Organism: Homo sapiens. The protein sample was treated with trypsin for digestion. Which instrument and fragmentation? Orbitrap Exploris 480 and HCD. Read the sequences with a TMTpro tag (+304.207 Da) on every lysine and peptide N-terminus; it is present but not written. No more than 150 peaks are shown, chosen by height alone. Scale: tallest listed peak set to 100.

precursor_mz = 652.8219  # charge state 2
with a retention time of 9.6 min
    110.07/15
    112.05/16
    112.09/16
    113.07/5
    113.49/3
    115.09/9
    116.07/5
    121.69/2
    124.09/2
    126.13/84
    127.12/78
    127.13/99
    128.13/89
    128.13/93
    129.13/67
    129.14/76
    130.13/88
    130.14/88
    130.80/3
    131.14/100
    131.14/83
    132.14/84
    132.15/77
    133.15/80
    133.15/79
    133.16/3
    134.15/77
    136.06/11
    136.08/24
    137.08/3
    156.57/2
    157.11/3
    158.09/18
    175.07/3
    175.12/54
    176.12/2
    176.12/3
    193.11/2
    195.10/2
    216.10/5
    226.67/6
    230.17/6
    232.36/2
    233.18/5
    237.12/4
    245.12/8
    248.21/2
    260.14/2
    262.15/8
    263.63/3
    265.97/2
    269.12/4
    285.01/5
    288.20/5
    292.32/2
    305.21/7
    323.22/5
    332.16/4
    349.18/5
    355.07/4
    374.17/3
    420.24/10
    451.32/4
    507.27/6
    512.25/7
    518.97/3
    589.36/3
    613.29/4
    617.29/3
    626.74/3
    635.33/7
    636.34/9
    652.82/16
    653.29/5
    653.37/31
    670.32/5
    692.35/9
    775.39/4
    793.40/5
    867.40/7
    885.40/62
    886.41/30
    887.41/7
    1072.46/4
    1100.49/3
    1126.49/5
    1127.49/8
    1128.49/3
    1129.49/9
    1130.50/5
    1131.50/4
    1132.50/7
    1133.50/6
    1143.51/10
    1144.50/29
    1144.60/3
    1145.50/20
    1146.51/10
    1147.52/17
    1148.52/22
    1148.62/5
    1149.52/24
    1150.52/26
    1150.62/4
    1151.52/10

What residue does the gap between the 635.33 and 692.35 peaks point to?
Delta = 57.02; match: glycine (G) (residue mass 57.02).

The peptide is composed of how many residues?
Number of residues: 9.

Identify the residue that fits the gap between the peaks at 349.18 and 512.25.
The spacing of 163.07 matches tyrosine (Y), whose residue mass is 163.06.

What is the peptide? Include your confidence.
{"DSQGTYSSR": "99%"}

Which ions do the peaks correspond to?
  175.12 y1 +R
  262.15 y2 +S
  349.18 y3 +S
  512.25 y4 +Y
  613.29 y5 +T
  670.32 y6 +G
  885.40 y8 +SQ
  420.24 b1 +D
  507.27 b2 +S
  635.33 b3 +Q
  692.35 b4 +G
  793.40 b5 +T
  157.11 y1-H2O
  158.09 y1-NH3
  245.12 y2-NH3
  332.16 y3-NH3
  867.40 y8-H2O
  775.39 b5-H2O
  652.82 parent(2+)
  175.07 int. SS
  216.10 int. SQ
  374.17 int. SQGT
  112.09 imm. R-NH3
  136.08 imm. Y
  305.21 tag ion
  126.13 tag reporter
  127.12 tag reporter
  127.13 tag reporter
  128.13 tag reporter
  128.13 tag reporter
  129.13 tag reporter
  129.14 tag reporter
  130.13 tag reporter
  130.14 tag reporter
  131.14 tag reporter
  131.14 tag reporter
  132.14 tag reporter
  132.15 tag reporter
  133.15 tag reporter
  133.15 tag reporter
  133.16 tag reporter
  134.15 tag reporter
  137.08 imm. Y 13C
  176.12 y1 13C
  886.41 y8 13C
  887.41 y8 13C2

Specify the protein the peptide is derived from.
182 kDa tankyrase-1-binding protein (TNKS1BP1, Q9C0C2), residues 850 to 858.